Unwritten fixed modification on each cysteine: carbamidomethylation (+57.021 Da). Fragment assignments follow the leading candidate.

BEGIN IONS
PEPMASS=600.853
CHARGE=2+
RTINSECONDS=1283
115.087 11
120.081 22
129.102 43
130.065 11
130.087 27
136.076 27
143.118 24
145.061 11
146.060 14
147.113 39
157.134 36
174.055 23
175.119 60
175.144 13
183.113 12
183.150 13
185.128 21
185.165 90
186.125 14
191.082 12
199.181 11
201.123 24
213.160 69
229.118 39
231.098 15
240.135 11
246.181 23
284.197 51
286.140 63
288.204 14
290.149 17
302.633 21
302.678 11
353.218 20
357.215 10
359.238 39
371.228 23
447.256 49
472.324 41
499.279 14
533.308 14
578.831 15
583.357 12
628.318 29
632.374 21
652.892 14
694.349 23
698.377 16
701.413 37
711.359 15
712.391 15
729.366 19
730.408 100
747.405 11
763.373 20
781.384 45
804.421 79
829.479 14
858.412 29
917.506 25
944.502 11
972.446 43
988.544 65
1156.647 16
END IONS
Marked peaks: 175.119 y1, 185.165 a2, 213.160 b2, 284.197 b3, 286.140 internal IGD, 288.204 y2, 533.308 y5, 632.374 y6, 747.405 y7, 804.421 y8, 917.506 y9, 988.544 y10
Matches:
#1 VIAIGDVTGSIR, 99%
Formula: C52H93N15O17; Intensity explained: 32%; Bond coverage: 8 of 11; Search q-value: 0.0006; Protein: Glutamate dehydrogenase (LOC100828452, I1J084); Location: 232-243; Species: Brachypodium distachyon; Order not fixed by the main ion series: V1-I2, T8-S10

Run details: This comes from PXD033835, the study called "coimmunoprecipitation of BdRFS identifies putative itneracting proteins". The biological material was derived from Brachypodium distachyon. Cleavage enzyme: trypsin. Spectra were acquired by HCD fragmentation; the instrument was Q Exactive HF.